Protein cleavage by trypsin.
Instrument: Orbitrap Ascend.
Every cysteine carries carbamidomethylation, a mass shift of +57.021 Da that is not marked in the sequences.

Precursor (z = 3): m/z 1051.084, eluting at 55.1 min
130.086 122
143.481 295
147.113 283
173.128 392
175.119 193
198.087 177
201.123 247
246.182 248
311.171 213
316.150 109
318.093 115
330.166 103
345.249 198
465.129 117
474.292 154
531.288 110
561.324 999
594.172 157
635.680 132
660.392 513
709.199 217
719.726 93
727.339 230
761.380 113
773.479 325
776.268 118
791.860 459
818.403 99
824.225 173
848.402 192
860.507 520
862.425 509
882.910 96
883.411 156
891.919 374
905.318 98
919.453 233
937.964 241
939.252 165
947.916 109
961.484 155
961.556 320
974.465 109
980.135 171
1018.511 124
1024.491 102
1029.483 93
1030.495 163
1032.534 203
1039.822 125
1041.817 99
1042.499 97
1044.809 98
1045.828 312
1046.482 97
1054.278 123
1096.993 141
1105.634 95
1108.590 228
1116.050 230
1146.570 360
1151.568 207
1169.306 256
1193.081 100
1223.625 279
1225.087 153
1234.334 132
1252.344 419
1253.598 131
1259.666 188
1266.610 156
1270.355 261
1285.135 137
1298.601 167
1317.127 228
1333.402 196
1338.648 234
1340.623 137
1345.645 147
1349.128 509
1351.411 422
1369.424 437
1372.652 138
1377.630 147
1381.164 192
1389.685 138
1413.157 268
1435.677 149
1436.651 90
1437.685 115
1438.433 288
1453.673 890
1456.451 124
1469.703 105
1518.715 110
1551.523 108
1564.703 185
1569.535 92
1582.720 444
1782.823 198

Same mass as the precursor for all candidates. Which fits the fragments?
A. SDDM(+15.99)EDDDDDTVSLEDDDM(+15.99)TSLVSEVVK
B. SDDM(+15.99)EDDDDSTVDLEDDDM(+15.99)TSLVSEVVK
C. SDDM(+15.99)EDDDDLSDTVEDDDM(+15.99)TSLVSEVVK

Choose A, SDDM(+15.99)EDDDDDTVSLEDDDM(+15.99)TSLVSEVVK.

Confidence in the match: very high
Marked peaks: y1 at 147.113; y2 at 246.182; y3 at 345.249; y3++ at 173.128; y4 at 474.292; y5 at 561.324; y6 at 660.392; y7 at 773.479; y8 at 860.507; y9 at 961.556; y10 at 1108.590; y11 at 1223.625; y12 at 1338.648; y13 at 1453.673; y13++ at 727.339; y14 at 1582.720; y14++ at 791.860; y15++ at 848.402; y16 at 1782.823; y16++ at 891.919; b3 at 318.093; b4 at 465.129; b5 at 594.172; b6 at 709.199; b7 at 824.225; b8 at 939.252; b9 at 1054.278; b10 at 1169.306; b11 at 1270.355; b12 at 1369.424; b13 at 1456.451; b14 at 1569.535; y1-NH3 at 130.086; y13-NH3 at 1436.651; y14-CH4SO at 1518.715; y14-H2O at 1564.703; y16-H2O++ at 882.910; y16-NH3++ at 883.411; b11-H2O at 1252.344; b12-H2O at 1351.411; b13-H2O at 1438.433; b14-H2O at 1551.523; int. TV at 201.123; int. DTV at 316.150; int. SLE at 330.166